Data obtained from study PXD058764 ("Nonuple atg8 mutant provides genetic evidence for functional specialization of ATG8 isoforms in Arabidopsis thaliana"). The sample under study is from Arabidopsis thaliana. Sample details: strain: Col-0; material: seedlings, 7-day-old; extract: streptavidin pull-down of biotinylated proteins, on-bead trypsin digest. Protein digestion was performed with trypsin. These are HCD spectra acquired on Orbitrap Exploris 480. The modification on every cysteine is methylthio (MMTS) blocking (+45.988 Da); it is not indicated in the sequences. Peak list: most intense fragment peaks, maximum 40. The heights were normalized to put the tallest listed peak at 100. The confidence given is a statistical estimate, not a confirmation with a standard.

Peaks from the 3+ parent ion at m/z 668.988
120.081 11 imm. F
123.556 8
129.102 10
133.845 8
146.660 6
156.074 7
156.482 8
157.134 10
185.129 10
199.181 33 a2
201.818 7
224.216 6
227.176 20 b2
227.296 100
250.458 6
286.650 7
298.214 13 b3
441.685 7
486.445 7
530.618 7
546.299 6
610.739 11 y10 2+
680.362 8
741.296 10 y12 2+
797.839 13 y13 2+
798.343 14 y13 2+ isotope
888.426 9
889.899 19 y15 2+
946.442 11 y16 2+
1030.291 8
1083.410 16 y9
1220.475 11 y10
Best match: ILALLFNHCESEEEGVR [high, 90%]
PTMs: only the fixed ones; Molecular formula: C86H137N23O28S2; Theoretical neutral mass: 2003.9445 Da; Backbone bonds with an ion: 7 of 16; Residues whose order the peaks leave open: F6-N7, C9-R17